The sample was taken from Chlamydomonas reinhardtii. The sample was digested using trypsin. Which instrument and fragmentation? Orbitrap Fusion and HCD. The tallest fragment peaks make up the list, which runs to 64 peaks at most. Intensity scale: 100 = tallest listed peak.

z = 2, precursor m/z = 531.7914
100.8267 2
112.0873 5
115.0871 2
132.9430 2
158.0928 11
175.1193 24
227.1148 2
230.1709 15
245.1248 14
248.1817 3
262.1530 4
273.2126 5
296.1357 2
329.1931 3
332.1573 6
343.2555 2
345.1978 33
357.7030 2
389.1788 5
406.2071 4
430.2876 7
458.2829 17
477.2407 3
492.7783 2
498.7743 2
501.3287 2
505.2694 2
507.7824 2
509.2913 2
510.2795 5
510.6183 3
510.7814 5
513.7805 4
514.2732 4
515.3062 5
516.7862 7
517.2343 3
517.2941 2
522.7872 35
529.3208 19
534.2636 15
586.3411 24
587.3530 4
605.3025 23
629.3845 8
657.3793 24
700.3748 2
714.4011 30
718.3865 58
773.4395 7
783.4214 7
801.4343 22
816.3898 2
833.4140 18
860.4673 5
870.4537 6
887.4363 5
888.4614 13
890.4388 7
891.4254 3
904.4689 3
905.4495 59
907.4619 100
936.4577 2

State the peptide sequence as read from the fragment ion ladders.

A precursor at m/z 531.7914 with charge 2+ means a neutral mass of 1061.568 Da.

From a start of water plus a proton (19.018), the y ions read from the C-terminal end:
y1 175.1193: +156.1015 = R
y2 262.1530: +87.0337 = S
y4 406.2071: +144.0541 = possibly G + S
y5 477.2407: +71.0336 = A
y6 534.2636: +57.0229 = G
y7 605.3025: +71.0389 = A
y8 718.3865: +113.0840 = L/I
Step from the final y ion to the whole peptide (MH+): 344.19 = D with the terminal +229.16

b ions: N-terminus first, starting mass one proton (1.007):
b1 345.1978: +344.1905 = D with the terminal +229.16
b2 458.2829: +113.0851 = L/I
b3 529.3208: +71.0379 = A
b4 586.3411: +57.0203 = G
b5 657.3793: +71.0382 = A
b6 714.4011: +57.0218 = G
b7 801.4343: +87.0332 = S
b8 888.4614: +87.0271 = S
Remaining mass between the last b ion and MH+ - H2O: 156.10 = R

It matches (tmt)-DLAGAGSSR, which is 1061.567 Da by calculation. Caveat: nothing in these steps tells L from I.

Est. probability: 0.99
Identified fragments:
718.3865 → y(8)
522.7872 → parent-H2O²⁺
345.1978 → b(1)
714.4011 → b(6)
586.3411 → b(4)
657.3793 → b(5)
175.1193 → y(1)
605.3025 → y(7)
801.4343 → b(7)
529.3208 → b(3)
458.2829 → b(2)
230.1709 → cleaved tag
534.2636 → y(6)
245.1248 → y(2)-NH3
888.4614 → b(8)
158.0928 → y(1)-NH3
629.3845 → a(5)
430.2876 → a(2)
773.4395 → a(7)
783.4214 → b(7)-H2O
870.4537 → b(8)-H2O
332.1573 → y(3)-NH3
112.0873 → immonium R-NH3
860.4673 → a(8)
389.1788 → y(4)-NH3
406.2071 → y(4)
262.1530 → y(2)
477.2407 → y(5)
517.2343 → y(6)-NH3
501.3287 → a(3)
700.3748 → y(8)-H2O